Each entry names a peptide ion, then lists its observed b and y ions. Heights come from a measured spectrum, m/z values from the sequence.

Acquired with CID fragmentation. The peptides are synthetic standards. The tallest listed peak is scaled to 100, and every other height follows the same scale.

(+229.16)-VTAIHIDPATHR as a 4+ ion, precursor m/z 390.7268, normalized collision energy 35
156.593 1 y2^2
175.119 4 y1
207.116 2 y3^2
291.161 53 y5^2
312.178 7 y2
316.167 4 y8^3
348.675 2 y6^2
376.237 18 b5^2
405.217 2 y7^2
413.226 19 y3
432.779 3 b6^2
462.596 1 b11^3
473.746 4 y8^2
484.263 4 y4
490.292 100 b7^2
501.323 5 b3
538.819 20 b8^2
574.337 10 b9^2
581.315 1 y5
614.407 7 b4
616.331 1 y11^2

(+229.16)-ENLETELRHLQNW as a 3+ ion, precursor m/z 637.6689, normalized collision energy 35
205.097 2 y1
319.140 10 y2
359.213 2 b1
447.199 4 y3
473.256 4 b2
483.767 5 y7^2
548.288 4 y8^2
560.283 18 y4
586.340 13 b3
598.812 12 y9^2
607.833 24 b8^2
663.333 2 y10^2
676.362 33 b9^2
697.342 5 y5
715.382 11 b4
719.875 7 y11^2
732.904 60 b10^2
776.897 2 y12^2
796.933 100 b11^2
816.430 4 b5
853.443 16 y6
945.473 7 b6
966.527 2 y7

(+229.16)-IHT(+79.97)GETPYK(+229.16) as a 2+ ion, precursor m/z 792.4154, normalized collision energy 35
343.254 17 b1
376.276 23 y1
480.313 13 b2
523.250 3 b7^2
539.339 3 y2
604.781 2 b8^2
621.292 7 y8^2
636.392 73 y3
661.327 4 b3
718.349 5 b4
737.440 37 y4
847.391 25 b5
866.482 4 y5
923.504 100 y6
948.439 11 b6
1104.518 3 y7
1208.555 7 b8
1241.577 6 y8

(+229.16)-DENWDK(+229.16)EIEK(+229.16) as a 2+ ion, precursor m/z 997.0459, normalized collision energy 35
345.197 7 b1
376.276 19 y1
474.240 9 b2
505.318 14 y2
552.855 26 y5^2
588.283 9 b3
610.369 2 y6^2
618.402 19 y3
623.827 1 b6^2
688.348 9 b7^2
703.408 8 y7^2
744.890 4 b8^2
747.445 11 y4
760.430 20 y8^2
774.362 7 b4
809.412 19 b9^2
824.951 100 y9^2
889.389 98 b5
1104.703 98 y5
1219.730 14 y6
1246.647 7 b6
1375.689 19 b7
1405.809 6 y7
1488.773 10 b8
1519.852 11 y8
1617.816 18 b9
1648.895 6 y9

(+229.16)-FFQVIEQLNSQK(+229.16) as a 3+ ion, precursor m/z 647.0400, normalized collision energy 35
252.671 1 y2^2
353.208 7 y4^2
376.276 100 y1
377.239 13 b1
409.750 8 y5^2
473.780 6 y6^2
504.334 42 y2
524.307 7 b2
538.301 9 y7^2
591.366 43 y3
594.843 17 y8^2
652.366 7 b3
705.409 55 y4
708.406 4 y10^2
751.434 29 b4
781.941 18 y11^2
818.493 10 y5
864.518 45 b5
946.552 4 y6
993.561 13 b6
1075.594 3 y7
1121.619 21 b7
1234.703 12 b8

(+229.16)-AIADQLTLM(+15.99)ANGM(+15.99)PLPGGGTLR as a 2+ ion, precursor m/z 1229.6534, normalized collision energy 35
414.291 8 b2
485.328 15 b3
600.355 100 b4
657.368 85 y7
728.414 31 b5
841.498 38 b6
867.505 85 y9
942.546 38 b7
1055.630 38 b8
1071.562 15 y11
1185.604 31 y12
1202.665 31 b9
1256.642 15 y13
1273.702 15 b10
1387.745 15 b11
1403.677 15 y14
1516.761 8 y15
1591.802 15 b13
1617.809 8 y16
1730.893 8 y17
1801.939 15 b15
1858.951 15 y18

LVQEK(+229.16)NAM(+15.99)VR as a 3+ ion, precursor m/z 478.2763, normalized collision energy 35
175.119 8 y1
213.160 8 b2
274.187 3 y2
303.655 1 y5^2
341.218 6 b3
414.263 23 b5^2
421.223 18 y3
470.261 29 b4
471.285 3 b6^2
482.284 1 y6^2
492.260 7 y4
506.803 8 b7^2
546.805 29 y7^2
580.321 6 b8^2
606.303 20 y5
610.835 100 y8^2
629.855 8 b9^2
660.369 5 y9^2
827.519 4 b5

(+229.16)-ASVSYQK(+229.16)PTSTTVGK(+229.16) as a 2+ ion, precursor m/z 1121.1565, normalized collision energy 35
376.276 5 y1
388.239 7 b2
433.297 25 y2
487.308 15 b3
532.366 10 y3
574.340 13 b4
633.413 12 y4
688.929 10 y9^2
710.914 1 b9^2
734.461 11 y5
737.403 9 b5
754.430 8 b10^2
804.953 7 b11^2
821.493 14 y6
834.490 5 y11^2
855.477 9 b12^2
865.462 25 b6
878.006 32 y12^2
905.012 8 b13^2
922.541 7 y7
927.540 4 y13^2
933.522 11 b14^2
971.057 37 y14^2
1019.593 100 y8
1222.720 88 b7
1376.851 29 y9
1420.820 12 b9
1504.910 14 y10
1507.852 5 b10
1608.900 6 b11
1667.973 8 y11
1709.947 11 b12
1755.005 26 y12
1809.016 21 b13
1854.074 1 y13
1866.037 7 b14
1941.106 6 y14

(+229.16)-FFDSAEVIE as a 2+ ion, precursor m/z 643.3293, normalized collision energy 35
261.145 22 y2
560.293 11 y5
762.352 4 y7
797.403 4 b5
926.446 30 b6
1025.514 100 b7
1138.598 4 b8

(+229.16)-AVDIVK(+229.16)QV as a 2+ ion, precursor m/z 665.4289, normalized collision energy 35
301.207 24 b1
400.276 18 b2
515.303 100 b3
542.860 80 b6^2
603.403 26 y3
628.387 16 b4
702.471 16 y4
727.455 17 b5
815.555 53 y5
930.582 17 y6
1029.651 10 y7
1084.713 2 b6

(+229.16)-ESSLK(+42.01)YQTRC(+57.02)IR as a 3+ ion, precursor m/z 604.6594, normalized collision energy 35
175.119 8 y1
288.203 7 y2
302.671 2 y4^2
353.195 4 y5^2
359.213 14 b1
408.737 12 b5^2
417.224 2 y6^2
446.245 7 b2
448.234 20 y3
490.269 12 b6^2
498.756 11 y7^2
533.277 25 b3
554.298 5 b7^2
583.809 33 y8^2
640.351 8 y9^2
646.361 36 b4
682.872 30 b9^2
683.867 17 y10^2
705.382 3 y5
727.383 71 y11^2
762.888 80 b10^2
816.466 100 b5
819.430 72 b11^2
833.441 2 y6
979.530 49 b6
996.504 2 y7
1107.588 4 b7
1208.636 1 b8

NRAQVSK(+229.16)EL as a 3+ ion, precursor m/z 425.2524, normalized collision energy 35
132.102 4 y1
235.627 3 b4^2
261.145 13 y2
271.151 6 b2
285.161 9 b5^2
309.705 1 y3^2
328.677 15 b6^2
342.188 2 b3
353.221 11 y4^2
402.755 13 y5^2
466.784 1 y6^2
470.247 11 b4
502.303 4 y7^2
507.306 42 b7^2
569.315 8 b5
571.828 100 b8^2
580.353 1 y8^2
618.402 7 y3
705.434 9 y4

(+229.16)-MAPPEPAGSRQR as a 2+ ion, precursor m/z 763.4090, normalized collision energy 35
303.178 4 y2
361.211 63 b1
386.215 9 y7^2
432.248 100 b2
450.736 3 y8^2
459.279 7 y3
499.262 6 y9^2
529.301 15 b3
546.311 4 y4
547.789 30 y10^2
583.307 17 y11^2
603.332 8 y5
612.324 13 b10^2
626.353 3 b4
674.369 5 y6
676.353 57 b11^2
771.422 37 y7
852.449 2 b6
900.465 4 y8
923.486 6 b7
980.507 13 b8
997.517 13 y9
1067.539 3 b9
1094.570 45 y10
1165.607 11 y11
1223.640 7 b10
1351.699 20 b11